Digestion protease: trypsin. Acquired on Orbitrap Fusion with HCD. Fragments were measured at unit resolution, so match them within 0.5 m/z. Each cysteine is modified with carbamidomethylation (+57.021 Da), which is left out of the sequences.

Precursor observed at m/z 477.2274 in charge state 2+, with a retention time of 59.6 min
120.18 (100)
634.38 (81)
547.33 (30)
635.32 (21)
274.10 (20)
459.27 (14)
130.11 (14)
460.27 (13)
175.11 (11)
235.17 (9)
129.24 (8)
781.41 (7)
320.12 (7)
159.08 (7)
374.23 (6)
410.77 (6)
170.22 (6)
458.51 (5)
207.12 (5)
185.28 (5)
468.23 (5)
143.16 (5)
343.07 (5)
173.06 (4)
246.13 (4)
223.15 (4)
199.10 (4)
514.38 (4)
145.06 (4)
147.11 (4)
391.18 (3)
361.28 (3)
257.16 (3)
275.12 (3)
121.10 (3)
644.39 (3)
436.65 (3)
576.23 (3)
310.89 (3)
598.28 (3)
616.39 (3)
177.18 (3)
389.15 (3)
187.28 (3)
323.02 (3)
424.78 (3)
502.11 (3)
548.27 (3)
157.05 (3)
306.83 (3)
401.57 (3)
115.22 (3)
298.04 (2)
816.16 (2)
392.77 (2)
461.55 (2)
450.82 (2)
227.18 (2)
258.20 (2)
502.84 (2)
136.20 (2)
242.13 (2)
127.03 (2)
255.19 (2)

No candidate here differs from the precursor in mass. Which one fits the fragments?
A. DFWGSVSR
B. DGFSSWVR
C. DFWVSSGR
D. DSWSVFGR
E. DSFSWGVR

B

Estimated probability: 0.99
Explained peaks: y(1) = 175.11 | y(2) = 274.10 | y(3) = 460.27 | y(4) = 547.33 | y(5) = 634.38 | y(6) = 781.41 | b(2) = 173.06 | b(3) = 320.12 | y(2)-NH3 = 257.16 | y(5)-H2O = 616.39 | b(4)-H2O = 389.15 | a(2) = 145.06 | imm F = 120.18 | imm W = 159.08 | y(4) isotope = 548.27 | y(5) isotope = 635.32